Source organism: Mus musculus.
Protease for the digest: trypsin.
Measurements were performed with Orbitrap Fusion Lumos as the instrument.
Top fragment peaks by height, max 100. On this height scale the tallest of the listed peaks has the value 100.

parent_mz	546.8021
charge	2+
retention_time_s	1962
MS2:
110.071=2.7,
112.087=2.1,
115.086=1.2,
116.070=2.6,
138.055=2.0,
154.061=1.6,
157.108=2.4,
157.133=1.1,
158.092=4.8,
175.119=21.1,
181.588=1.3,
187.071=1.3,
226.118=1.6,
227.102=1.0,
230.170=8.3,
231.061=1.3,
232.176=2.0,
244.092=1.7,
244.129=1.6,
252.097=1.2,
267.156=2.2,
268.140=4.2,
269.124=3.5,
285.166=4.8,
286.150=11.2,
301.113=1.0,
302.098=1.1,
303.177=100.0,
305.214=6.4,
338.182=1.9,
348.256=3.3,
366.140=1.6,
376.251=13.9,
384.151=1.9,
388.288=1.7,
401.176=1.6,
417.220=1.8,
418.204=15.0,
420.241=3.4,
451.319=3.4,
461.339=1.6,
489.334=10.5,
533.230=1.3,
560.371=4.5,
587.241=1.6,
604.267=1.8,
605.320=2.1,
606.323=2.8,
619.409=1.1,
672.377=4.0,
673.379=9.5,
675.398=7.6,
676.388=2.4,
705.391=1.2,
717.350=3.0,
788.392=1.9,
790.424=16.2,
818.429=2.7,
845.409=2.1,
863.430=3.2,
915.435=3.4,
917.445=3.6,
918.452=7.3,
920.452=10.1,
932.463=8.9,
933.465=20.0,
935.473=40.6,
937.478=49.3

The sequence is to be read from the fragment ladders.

Given a precursor m/z of 546.8021 and a charge of 2+, the neutral mass equals 1091.590 Da.

We read the y series from the C-terminus, starting from water plus a proton (19.018):
y1 175.119: +156.101 = R
y2 303.177: +128.058 = Q
y3 418.204: +115.027 = D
y4 533.230: +115.026 = D
y5 604.267: +71.037 = A
y6 717.350: +113.083 = L/I
Intact peptide (MH+) less the final y ion: 375.25 = A with the terminal +304.21

b ions: N-terminus first, starting mass one proton (1.007):
b1 376.251: +375.244 = A with the terminal +304.21
b2 489.334: +113.083 = L/I
b3 560.371: +71.037 = A
b4 675.398: +115.027 = D
b5 790.424: +115.026 = D
Step from the last b ion to MH+ less water: 284.16 = a gap that fits Q + R (order open)

Answer: the peptide is (tmtpro)-AIADDQR, with calculated mass 1091.590 Da. The masses do not tell L from I, so that choice is not read from the ladders.

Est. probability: 0.99
Annotation:
ion	m/z
imm. R-NH3	112.087
y1-H2O	157.108
y1-NH3	158.092
y1	175.119
AD internal	187.071
DD internal	231.061
DQ internal	244.092
y2-H2O	285.166
y2-NH3	286.150
ADD internal	302.098
y2	303.177
intact tag	305.214
a1	348.256
b1	376.251
y3-NH3	401.176
y3	418.204
a2	461.339
b2	489.334
y4	533.230
b3	560.371
y5-NH3	587.241
y5	604.267
b4	675.398
y6	717.350
b5	790.424